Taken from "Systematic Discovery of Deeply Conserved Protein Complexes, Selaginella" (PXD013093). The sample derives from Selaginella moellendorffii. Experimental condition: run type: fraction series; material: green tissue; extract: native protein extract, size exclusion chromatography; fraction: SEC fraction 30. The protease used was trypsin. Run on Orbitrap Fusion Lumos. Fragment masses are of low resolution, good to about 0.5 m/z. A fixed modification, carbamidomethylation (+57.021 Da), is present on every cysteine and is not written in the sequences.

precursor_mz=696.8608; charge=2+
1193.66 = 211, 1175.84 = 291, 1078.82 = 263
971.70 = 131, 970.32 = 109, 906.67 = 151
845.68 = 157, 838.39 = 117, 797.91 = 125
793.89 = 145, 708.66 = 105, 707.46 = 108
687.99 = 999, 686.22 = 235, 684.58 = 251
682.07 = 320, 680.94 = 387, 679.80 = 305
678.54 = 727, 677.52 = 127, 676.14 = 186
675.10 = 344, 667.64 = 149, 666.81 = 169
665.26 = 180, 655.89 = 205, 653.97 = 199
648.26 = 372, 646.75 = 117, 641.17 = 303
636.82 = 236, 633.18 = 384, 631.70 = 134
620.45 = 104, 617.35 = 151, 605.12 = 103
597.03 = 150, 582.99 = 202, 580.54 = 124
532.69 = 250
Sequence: AKDTAQFAGGLDAK
Est. probability: 90%
Also possible: nothing close
Precursor mass error: +1.8 ppm
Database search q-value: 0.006
Neutral mass: 1391.707 Da
Peak assignments:
| m/z | ion |
|---|---|
| 631.70 | y7 |
| 906.67 | y9 |
| 1078.82 | y11 |
| 1193.66 | y12 |
| 1175.84 | b12 |
| 687.99 | parent-H2O^2+ |